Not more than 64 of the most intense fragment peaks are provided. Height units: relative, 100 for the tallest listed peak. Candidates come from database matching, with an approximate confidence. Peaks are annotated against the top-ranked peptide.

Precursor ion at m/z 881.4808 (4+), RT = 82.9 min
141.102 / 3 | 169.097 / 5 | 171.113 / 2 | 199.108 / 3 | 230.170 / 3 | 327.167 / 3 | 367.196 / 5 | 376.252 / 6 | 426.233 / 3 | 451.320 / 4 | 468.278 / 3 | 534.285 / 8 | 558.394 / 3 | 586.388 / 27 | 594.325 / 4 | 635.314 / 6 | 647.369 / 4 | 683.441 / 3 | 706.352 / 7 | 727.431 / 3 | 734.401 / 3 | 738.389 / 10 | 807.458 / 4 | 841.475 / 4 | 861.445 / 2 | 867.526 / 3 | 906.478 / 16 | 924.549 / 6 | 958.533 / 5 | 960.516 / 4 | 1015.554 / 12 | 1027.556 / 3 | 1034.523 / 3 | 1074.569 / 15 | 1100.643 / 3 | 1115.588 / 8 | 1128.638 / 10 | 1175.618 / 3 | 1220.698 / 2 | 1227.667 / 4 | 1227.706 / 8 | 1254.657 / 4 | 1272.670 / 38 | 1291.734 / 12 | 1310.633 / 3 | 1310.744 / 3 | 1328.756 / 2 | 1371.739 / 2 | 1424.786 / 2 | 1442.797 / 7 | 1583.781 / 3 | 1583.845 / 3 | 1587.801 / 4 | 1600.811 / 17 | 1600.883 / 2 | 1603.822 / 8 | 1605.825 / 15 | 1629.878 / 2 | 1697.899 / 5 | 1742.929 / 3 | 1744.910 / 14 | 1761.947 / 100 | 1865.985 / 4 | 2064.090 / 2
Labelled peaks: 738.389 is y8; 906.478 is y10 +PA; 1074.569 is y12 +PA; 1175.618 is y13 +T; 1272.670 is y14 +P; 1371.739 is y15 +V; 1697.899 is y18 +PTQ; 1865.985 is y20 +PA; 2064.090 is y22 +PT; 376.252 is b1 +[TMTpro]-A; 586.388 is b3 +PL; 683.441 is b4 +P; 867.526 is b6 +PS; 924.549 is b7 +G; 1220.698 is b10 +PAQ; 1291.734 is b11 +A; 1254.657 is y14-H2O; 1442.797 is b13-NH3; 558.394 is a3; 1761.947 is precursor 2+; 327.167 is int PTQ; 367.196 is int PAPT; 426.233 is int PTQV; 594.325 is int PAPTQV
Candidate: [TMTpro]-APLPPSGPAQAPAPTPAPTQVPTPAPAPASGPGPR, probability 90%
PTMs: a TMTpro tag on the N-terminus
Molecular formula: C153[13C]7H253N41[15N]2O46
Error: -0.4 ppm
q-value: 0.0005
Protein match: Contactin-associated protein 1 (Cntnap1, P97846)
Residues: 1333-1367
Order taken from the database: P2-L3, P5-S6, P8-Q10, P12-A13, P14-T15, P16-A17, P18-Q20, P24-A25, P26-A27, P28-R35

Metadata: The sample is from Rattus norvegicus. The proteins were cleaved with trypsin. MS instrument: Q Exactive HF.